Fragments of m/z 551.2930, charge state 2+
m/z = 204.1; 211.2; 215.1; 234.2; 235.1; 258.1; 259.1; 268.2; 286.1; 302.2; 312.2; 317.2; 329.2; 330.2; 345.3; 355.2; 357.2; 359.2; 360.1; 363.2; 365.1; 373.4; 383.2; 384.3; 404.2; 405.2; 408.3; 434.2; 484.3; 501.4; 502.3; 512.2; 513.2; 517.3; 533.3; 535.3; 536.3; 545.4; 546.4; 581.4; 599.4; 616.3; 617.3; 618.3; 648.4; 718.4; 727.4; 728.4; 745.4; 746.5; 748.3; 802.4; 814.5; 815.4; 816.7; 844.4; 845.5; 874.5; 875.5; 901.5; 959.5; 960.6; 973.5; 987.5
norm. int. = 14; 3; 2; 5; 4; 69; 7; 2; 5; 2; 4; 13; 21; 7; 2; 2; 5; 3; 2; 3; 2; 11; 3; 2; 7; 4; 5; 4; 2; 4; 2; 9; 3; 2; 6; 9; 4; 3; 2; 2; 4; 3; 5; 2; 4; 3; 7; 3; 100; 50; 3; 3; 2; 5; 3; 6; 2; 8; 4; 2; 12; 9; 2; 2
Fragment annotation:
- y2+ +SK, 234.2
- y3+ +E, 363.2
- y4+ +A, 434.2
- y5+ +T, 535.3
- y6+ +L, 648.4
- y7+ +P, 745.4
- y7++, 373.4
- y8+ +V, 844.4
- y9+ +D, 959.5
- b3+ +AAD, 258.1
- b4+ +V, 357.2
- y5-H2O+, 517.3
- y7-H2O+, 727.4
- a4+, 329.2
- y5+ 13C, 536.3
- y7+ 13C, 746.5
- y8+ 13C, 845.5
- y9+ 13C, 960.6
First choice: AADVPLTAESK, firm
PTMs: none
Chemical formula: C47H80N12O18
Theoretical neutral mass: 1100.5714 Da
Matched intensity: 64%
Backbone bonds with an ion: 8 of 10
Protein's organism: Arabidopsis thaliana
Order not fixed by the main ion series: S10-K11

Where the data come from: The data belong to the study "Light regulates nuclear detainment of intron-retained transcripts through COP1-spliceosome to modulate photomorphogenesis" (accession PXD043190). The sample under study is from Arabidopsis thaliana. Sample conditions: genotype: DCS6 overexpression (YFP tag); treatment: immunoprecipitation bait DCS6 (YFP tag). The proteins underwent trypsin digestion. Fragmentation by HCD; spectra measured on Orbitrap Fusion. Fragment m/z values are accurate only to about 0.5.